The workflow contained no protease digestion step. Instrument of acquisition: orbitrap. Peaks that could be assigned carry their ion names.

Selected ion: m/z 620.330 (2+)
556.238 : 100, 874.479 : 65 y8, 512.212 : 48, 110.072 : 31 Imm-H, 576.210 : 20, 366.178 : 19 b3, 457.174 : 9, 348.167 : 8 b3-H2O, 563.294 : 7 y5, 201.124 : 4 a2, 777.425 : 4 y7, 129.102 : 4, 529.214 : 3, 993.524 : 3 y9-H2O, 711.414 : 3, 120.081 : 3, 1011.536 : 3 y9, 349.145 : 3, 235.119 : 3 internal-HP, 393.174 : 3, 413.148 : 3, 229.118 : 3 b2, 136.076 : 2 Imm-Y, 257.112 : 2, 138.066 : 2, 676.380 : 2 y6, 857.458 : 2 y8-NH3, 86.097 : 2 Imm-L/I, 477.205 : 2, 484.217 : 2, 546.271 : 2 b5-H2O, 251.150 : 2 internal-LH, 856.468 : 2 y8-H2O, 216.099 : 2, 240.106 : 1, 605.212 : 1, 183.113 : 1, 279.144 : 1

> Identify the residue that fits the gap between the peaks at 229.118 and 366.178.
With a residue mass of 137.059, histidine (H) matches the gap of 137.060.

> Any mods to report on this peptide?
Negative.

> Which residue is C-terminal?
Residue: tyrosine (Y).

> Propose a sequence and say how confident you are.
DLHPTLPAGRY
Estimated confidence: 0.99
Lower-ranked matches: none found

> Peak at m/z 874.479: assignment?
m/z 874.479 represents y8, namely the last 8 residues (PTLPAGRY), charge 1+.